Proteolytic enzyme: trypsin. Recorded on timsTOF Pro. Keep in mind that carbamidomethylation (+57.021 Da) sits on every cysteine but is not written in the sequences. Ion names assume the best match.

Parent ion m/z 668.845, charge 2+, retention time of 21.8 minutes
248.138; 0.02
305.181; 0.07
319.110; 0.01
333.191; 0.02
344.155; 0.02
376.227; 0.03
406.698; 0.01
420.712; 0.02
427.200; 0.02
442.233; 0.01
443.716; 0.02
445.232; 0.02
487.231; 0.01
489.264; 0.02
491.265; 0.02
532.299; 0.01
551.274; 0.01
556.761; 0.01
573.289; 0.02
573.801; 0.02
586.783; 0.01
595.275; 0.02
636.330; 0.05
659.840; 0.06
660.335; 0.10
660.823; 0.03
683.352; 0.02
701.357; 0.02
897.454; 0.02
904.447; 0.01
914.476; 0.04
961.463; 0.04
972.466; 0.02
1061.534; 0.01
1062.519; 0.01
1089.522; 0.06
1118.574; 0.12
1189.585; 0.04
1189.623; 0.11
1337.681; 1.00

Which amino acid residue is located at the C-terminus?
K, that is, lysine.

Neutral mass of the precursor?
1335.675 Da = 2 × (m/z − 1.00728).

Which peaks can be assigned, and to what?
248.138 (a3), 305.181 (y3), 344.155 (internal NAGT), 420.712 (y8-NH3++), 551.274 (y11-NH3++), 586.783 (b12-H2O++), 636.330 (b6), 659.840 (prec-H2O++), 660.335 (prec-NH3++), 683.352 (y7-H2O), 701.357 (y7), 897.454 (y9-NH3), 914.476 (y9), 961.463 (b9), 1061.534 (y10), 1089.522 (b11), 1118.574 (y11), 1189.623 (y12)

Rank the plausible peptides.
1) FAGFGRPNNAGTK - 0.99